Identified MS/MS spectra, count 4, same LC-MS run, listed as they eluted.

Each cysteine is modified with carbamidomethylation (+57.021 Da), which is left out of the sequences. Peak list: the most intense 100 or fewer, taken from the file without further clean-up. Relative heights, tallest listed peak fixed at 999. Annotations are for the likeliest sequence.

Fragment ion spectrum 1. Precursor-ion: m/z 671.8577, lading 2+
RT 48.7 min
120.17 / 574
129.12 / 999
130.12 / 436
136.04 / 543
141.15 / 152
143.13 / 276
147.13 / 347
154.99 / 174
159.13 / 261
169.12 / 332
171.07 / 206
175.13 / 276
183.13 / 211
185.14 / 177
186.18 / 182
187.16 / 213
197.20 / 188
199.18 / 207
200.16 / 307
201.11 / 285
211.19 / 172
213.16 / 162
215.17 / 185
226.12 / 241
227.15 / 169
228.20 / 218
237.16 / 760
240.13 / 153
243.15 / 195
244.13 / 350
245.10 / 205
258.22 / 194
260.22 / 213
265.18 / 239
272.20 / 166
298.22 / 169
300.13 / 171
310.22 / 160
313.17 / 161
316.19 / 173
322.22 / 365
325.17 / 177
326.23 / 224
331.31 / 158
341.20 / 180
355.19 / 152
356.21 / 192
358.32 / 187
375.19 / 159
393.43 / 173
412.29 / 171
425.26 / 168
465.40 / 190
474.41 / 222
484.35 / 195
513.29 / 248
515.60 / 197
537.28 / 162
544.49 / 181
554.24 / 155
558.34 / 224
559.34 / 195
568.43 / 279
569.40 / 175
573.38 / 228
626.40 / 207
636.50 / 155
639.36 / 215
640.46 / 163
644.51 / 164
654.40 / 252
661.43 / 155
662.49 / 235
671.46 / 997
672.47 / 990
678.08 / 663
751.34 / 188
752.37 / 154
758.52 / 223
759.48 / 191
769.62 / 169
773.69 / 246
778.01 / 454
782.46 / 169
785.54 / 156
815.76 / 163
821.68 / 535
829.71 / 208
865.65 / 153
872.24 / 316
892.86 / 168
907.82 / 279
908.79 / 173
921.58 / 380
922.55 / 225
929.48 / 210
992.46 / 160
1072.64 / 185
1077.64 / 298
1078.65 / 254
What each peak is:
m/z 129.12: y1-H2O
m/z 136.04: imm. Y
m/z 147.13: y1
m/z 237.16: a2
m/z 260.22: y2
m/z 265.18: b2
m/z 322.22: b3
m/z 375.19: y3
m/z 474.41: y4
m/z 573.38: y5
m/z 662.49: p-H2O++
m/z 751.34: b7-H2O
m/z 758.52: y7
m/z 921.58: y8
m/z 922.55: y8 isotope
m/z 1077.64: y10
m/z 1078.65: y10 isotope
Top candidate: TYGVYANVVDLK at M+1
P(correct): 0.99
Mods: none; Bond coverage: 9 of 11; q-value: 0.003; Species: Exaiptasia diaphana

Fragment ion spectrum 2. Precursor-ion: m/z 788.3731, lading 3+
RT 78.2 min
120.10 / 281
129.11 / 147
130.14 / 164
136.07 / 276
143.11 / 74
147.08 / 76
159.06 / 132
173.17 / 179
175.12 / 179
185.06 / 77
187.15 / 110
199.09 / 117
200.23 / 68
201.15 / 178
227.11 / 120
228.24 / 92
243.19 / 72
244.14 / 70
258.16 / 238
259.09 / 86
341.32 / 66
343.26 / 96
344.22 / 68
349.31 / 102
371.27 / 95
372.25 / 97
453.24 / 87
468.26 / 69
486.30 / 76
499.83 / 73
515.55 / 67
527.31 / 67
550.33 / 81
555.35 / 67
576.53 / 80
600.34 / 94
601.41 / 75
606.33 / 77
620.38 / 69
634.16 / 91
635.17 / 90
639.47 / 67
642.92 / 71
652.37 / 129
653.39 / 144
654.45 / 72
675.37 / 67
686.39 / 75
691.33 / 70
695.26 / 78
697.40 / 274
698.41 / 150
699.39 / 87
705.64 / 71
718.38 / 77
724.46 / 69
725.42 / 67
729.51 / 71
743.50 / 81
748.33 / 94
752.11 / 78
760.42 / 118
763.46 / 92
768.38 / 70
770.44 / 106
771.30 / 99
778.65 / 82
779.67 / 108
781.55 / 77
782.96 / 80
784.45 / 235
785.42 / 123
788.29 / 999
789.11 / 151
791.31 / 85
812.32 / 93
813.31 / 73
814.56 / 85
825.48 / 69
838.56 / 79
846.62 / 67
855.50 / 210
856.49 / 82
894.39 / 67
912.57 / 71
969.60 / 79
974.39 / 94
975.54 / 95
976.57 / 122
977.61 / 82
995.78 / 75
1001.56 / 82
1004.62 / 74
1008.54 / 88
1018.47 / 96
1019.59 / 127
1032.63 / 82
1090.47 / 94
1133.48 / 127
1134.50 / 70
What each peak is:
m/z 120.10: imm. F
m/z 136.07: imm. Y
m/z 159.06: imm. W
m/z 173.17: a2
m/z 175.12: y1
m/z 201.15: b2
m/z 258.16: b3
m/z 371.27: b4
m/z 453.24: y3
m/z 468.26: b5
m/z 600.34: y4
m/z 606.33: b11-H2O++
m/z 691.33: y11++
m/z 697.40: y5
m/z 698.41: y5 isotope
m/z 784.45: y6 or y12++
m/z 855.50: y7
m/z 856.49: y7 isotope
m/z 1018.47: y8
m/z 1133.48: y9
m/z 1134.50: y9 isotope
Top candidate: SLGLPEPTWTFDYASPFYDR at M+1
P(correct): 0.99
Mods: none; Bond coverage: 12 of 19; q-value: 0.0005; Species: Exaiptasia diaphana

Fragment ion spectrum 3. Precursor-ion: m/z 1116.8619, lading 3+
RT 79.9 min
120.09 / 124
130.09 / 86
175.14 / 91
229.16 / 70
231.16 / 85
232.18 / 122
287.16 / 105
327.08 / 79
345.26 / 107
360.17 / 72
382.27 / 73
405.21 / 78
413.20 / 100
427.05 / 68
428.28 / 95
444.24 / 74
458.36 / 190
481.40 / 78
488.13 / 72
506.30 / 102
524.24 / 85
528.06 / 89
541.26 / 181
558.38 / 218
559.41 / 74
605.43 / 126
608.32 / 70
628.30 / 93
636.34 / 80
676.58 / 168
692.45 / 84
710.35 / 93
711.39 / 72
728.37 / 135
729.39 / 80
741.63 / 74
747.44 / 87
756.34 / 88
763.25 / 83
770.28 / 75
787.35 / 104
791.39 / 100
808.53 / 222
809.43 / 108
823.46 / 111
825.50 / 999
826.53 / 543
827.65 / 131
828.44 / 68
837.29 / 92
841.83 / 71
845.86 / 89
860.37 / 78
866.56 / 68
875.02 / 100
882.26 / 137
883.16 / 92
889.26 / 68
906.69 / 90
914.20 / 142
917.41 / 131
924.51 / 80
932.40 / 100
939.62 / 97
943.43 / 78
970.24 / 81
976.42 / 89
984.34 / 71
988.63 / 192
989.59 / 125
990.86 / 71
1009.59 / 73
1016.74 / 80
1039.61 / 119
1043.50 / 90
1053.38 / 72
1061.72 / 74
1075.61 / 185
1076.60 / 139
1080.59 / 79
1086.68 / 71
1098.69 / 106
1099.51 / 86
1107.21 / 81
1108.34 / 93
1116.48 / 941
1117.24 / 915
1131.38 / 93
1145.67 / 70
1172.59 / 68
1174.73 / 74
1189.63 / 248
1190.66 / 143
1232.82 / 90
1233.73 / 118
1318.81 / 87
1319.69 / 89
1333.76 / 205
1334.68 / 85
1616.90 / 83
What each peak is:
m/z 120.09: imm. F
m/z 175.14: y1
m/z 231.16: b2-H2O
m/z 232.18: y2
m/z 345.26: y3
m/z 360.17: b3-NH3
m/z 444.24: y4
m/z 506.30: b4
m/z 558.38: y5
m/z 559.41: y5 isotope
m/z 636.34: b5-NH3
m/z 710.35: b6
m/z 728.37: y7
m/z 729.39: y7 isotope
m/z 808.53: y15++ or y8-NH3
m/z 823.46: b7
m/z 825.50: y8
m/z 826.53: y8 isotope
m/z 866.56: b14++
m/z 882.26: y16++
m/z 988.63: y9
m/z 989.59: y9 isotope
m/z 1039.61: b9
m/z 1061.72: y19++
m/z 1075.61: y10
m/z 1076.60: y10 isotope
m/z 1145.67: y20-H2O++
m/z 1172.59: y11-NH3
m/z 1189.63: y11
m/z 1190.66: y11 isotope
Top candidate: TFQEFGLDTWTEEFPSNQNSYPGINVIGR at M+2
P(correct): 0.95
Mods: none; Bond coverage: 17 of 28; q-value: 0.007

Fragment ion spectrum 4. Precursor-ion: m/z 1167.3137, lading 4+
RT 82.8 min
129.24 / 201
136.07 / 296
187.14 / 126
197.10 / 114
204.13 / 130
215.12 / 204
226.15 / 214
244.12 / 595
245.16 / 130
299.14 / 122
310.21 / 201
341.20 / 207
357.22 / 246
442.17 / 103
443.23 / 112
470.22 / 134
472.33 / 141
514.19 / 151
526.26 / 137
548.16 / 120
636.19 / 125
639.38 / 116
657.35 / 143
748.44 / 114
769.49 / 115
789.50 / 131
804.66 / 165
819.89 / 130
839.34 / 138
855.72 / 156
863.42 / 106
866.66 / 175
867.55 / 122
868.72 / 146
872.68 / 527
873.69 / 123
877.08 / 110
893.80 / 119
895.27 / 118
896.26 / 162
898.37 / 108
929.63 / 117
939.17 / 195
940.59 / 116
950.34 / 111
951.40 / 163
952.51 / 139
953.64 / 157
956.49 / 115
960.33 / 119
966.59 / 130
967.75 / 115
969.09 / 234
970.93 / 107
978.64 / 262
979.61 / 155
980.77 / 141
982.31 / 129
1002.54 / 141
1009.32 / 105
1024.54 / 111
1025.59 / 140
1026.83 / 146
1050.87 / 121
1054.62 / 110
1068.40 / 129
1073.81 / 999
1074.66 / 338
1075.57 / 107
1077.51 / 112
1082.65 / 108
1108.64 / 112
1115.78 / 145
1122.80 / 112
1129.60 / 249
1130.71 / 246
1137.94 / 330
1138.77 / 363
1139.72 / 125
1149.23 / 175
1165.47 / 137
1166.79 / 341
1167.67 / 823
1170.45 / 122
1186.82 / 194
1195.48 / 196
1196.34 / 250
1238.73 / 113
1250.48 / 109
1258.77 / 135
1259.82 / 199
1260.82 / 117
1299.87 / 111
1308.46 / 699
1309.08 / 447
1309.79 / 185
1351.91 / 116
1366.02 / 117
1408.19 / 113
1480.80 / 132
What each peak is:
m/z 136.07: imm. Y
m/z 187.14: a2
m/z 197.10: b2-H2O
m/z 215.12: b2
m/z 226.15: y2-H2O
m/z 244.12: y2
m/z 310.21: b3-H2O
m/z 357.22: y3
m/z 472.33: y4
m/z 639.38: b6-H2O
m/z 657.35: b6
m/z 872.68: y22+++
m/z 978.64: b9
m/z 979.61: b9 isotope
m/z 1073.81: y18++ or b18++
m/z 1137.94: b19++ or y19++
m/z 1195.48: y20++ or b20++
m/z 1238.73: b11
m/z 1259.82: y21++
m/z 1309.08: b22++
m/z 1366.02: y23++
m/z 1480.80: b13
Top candidate: ITIEEALAHPYLEQYYDPQDEPIAEEPFRFETELDDLPK at M+2
P(correct): 0.95
Mods: none; Bond coverage: 12 of 38; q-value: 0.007; Species: Exaiptasia diaphana

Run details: Taxon: Exaiptasia diaphana. Sample details: material: host tissue fraction (symbionts removed). Digestion: trypsin. Peptides were fragmented with HCD and the spectra were recorded on Orbitrap Fusion Lumos. Expect fragment mass errors of up to 0.5 m/z.